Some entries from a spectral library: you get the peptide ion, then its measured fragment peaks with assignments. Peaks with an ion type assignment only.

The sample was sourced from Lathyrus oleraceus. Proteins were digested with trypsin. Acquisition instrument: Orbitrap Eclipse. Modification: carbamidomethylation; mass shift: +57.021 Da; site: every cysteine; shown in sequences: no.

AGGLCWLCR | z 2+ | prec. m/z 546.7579
86.096/592 imm. L/I
101.071/168 a2
129.066/174 b2
175.119/661 y1
186.087/223 b3
335.150/238 y2
397.675/134 y5 2+
448.235/439 y3
634.314/838 y4
794.346/1000 y5
964.452/96 y7
How sure: 99%

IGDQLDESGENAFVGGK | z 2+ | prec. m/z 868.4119
101.070/74 imm. Q
120.080/73 imm. F
129.102/82 y1-H2O
147.112/102 y1
171.113/79 b2
173.056/58 int GD
204.134/122 y2
214.155/56 int QL-CO
242.150/47 int QL
244.093/272 int DQ
261.156/1000 y3
286.139/233 b3
301.114/331 int GDQ
357.177/78 int DQL
360.224/538 y4
386.203/129 a4
396.191/50 b4-H2O
397.175/102 b4-NH3
414.198/526 b4
472.204/53 int DQLD
499.288/163 a5
507.293/330 y5
509.271/52 b5-H2O
510.261/53 b5-NH3
527.282/171 b5
578.330/150 y6
625.288/48 b6-NH3
642.310/121 b6
692.373/179 y7
717.336/111 y14-NH3 2+
771.353/57 b7
821.421/77 y8
878.438/440 y9
965.467/576 y10
1076.503/88 y11-H2O
1094.508/224 y11
1191.538/51 y12-H2O
1209.538/623 y12
1305.604/47 y13-NH3
1322.622/192 y13
How sure: 99%

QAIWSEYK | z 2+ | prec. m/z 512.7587
84.044/242 imm. E-H2O
84.081/241 imm. K-NH3
86.096/751 imm. L/I
101.071/96 a1
102.055/54 imm. E
129.102/369 y1-H2O
130.086/204 y1-NH3
136.076/501 imm. Y
147.113/295 y1
159.091/572 imm. W
172.108/191 a2
182.093/335 b2-H2O
183.077/76 b2-NH3
200.103/140 b2
217.082/60 int SE
292.167/66 y2-H2O
295.177/147 b3-H2O
296.161/44 b3-NH3
300.171/66 int IW
310.177/671 y2
313.188/102 b3
348.156/178 y5-NH3 2+
385.152/87 int WSE-H2O
403.163/80 int WSE
413.211/41 y6 2+
421.209/132 y3-H2O
439.220/110 y3
481.256/69 b4-H2O
482.241/95 b4-NH3
503.754/1000 p-H2O 2+
526.252/792 y4
566.229/42 int WSEY
568.289/61 b5-H2O
694.317/62 y5-H2O
697.331/273 b6-H2O
712.330/958 y5
825.414/419 y6
860.398/67 b7-H2O
896.451/109 y7
How sure: 99%

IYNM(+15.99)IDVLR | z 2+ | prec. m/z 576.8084
86.096/417 imm. L/I
136.076/891 imm. Y
175.119/263 y1
249.160/955 a2
262.086/127 int NM(+15.99)
277.155/183 b2
278.114/99 int YN
288.203/102 y2
381.713/77 y6 2+
387.272/255 y3
391.199/154 b3
425.151/71 int YNM(+15.99)
438.735/103 y7 2+
488.268/78 y8-CH4SO 2+
502.300/603 y4
520.266/107 y8 2+
538.236/74 b4
544.809/101 p-CH4SO 2+
567.798/75 p-H2O 2+
615.384/616 y5
698.420/194 y6-CH4SO
762.419/302 y6
812.464/1000 y7-CH4SO
859.437/104 y7-NH3
876.462/979 y7
975.527/274 y8-CH4SO
1039.523/286 y8
How sure: 99%